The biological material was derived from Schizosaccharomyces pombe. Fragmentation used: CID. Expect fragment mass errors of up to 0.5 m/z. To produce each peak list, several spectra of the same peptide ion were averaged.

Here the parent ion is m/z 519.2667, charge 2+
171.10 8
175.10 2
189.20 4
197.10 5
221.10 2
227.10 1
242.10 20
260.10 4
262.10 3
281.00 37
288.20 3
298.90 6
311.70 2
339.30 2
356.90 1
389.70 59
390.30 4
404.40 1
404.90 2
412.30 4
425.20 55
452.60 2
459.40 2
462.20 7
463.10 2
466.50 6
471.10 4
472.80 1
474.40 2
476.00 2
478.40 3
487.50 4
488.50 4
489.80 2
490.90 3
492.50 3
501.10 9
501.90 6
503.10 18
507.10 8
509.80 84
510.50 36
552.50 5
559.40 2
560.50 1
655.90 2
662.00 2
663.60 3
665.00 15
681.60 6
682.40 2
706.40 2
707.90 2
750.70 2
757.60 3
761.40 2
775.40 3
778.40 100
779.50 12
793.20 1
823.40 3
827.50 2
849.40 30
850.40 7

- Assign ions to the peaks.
  y2 +LR = 288.20, y4 +YT = 552.50, y6 +PE = 778.40, y6²⁺ = 389.70, y7 +A = 849.40, y7²⁺ = 425.20, b2 +ST = 189.20, b3 +A = 260.10, b2-H2O = 171.10, b3-H2O = 242.10, p-H2O²⁺ = 509.80, y6 13C = 779.50, y7 13C = 850.40

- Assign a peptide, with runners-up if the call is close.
  STAPEYTLR, secure

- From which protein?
  1,3-beta-glucan synthase component bgs3 (bgs3, Q9P377), residues 907 to 915.

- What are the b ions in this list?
  b2 and b3.

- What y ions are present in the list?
  y2, y4, y6 and y7.

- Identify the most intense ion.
  The peak at m/z 778.40 is y6: the last 6 residues (PEYTLR), charge 1+.